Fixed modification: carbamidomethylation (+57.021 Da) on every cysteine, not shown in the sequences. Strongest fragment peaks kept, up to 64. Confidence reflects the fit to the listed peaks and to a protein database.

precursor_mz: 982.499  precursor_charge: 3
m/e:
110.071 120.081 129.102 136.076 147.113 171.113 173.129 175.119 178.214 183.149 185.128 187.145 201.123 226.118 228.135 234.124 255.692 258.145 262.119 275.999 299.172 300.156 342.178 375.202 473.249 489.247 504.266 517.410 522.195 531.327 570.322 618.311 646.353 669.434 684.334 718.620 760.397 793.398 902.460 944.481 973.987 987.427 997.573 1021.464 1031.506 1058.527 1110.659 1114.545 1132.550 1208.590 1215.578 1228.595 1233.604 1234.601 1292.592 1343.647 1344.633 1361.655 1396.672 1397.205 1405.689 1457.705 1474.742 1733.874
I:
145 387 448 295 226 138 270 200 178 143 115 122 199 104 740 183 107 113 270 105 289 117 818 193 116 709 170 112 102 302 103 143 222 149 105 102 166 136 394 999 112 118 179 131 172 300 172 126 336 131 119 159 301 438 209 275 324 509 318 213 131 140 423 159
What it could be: no reliable match

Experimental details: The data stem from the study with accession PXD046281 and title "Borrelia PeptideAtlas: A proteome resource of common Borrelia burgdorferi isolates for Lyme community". Derived from Borreliella burgdorferi. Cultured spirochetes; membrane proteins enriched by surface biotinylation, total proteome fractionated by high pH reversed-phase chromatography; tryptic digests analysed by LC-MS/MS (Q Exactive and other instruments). Sample conditions: run type: fraction series; strain: B31-5A4; extract: total proteome, high pH reversed-phase fractionation; fraction: fraction 10.